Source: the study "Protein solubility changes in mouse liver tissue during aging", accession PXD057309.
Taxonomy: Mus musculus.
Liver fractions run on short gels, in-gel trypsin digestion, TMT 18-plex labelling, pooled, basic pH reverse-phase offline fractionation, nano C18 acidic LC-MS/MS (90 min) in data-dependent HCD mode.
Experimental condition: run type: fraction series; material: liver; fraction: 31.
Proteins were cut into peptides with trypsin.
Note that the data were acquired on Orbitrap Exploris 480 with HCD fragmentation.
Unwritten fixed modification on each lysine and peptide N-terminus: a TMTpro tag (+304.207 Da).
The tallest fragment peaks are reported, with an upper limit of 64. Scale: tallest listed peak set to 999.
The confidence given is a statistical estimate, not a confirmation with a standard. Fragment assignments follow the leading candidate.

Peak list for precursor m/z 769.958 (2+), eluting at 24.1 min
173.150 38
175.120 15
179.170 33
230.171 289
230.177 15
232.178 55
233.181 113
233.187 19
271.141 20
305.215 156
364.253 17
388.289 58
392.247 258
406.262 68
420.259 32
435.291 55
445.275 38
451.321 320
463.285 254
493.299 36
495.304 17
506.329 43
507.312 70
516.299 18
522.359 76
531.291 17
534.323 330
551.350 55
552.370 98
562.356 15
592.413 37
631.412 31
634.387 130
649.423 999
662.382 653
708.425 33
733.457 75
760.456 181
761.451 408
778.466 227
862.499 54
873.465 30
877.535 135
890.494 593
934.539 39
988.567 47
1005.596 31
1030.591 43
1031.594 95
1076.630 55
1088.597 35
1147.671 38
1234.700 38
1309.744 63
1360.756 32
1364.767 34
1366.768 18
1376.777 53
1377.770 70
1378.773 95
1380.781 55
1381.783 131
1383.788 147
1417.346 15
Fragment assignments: 451.321 y1; 552.370 y2; 649.423 y3; 778.466 y4; 877.535 y5; 1005.596 y6; 1076.630 y7; 1147.671 y8; 392.247 b1; 463.285 b2; 534.323 b3; 662.382 b4; 761.451 b5; 890.494 b6; 1088.597 b8; 631.412 y3-H2O; 760.456 y4-H2O; 988.567 y6-NH3; 445.275 b2-H2O; 873.465 b6-NH3; 364.253 a1; 435.291 a2; 506.329 a3; 634.387 a4; 733.457 a5; 862.499 a6; 271.141 internal-AAQ; 305.215 cleaved tag
Candidate sequences:
* SAAQVEPTK, high
Bond coverage: 8 of 8; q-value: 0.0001; Precursor neutral mass: 1537.901 Da; Order not shown by the fragments: none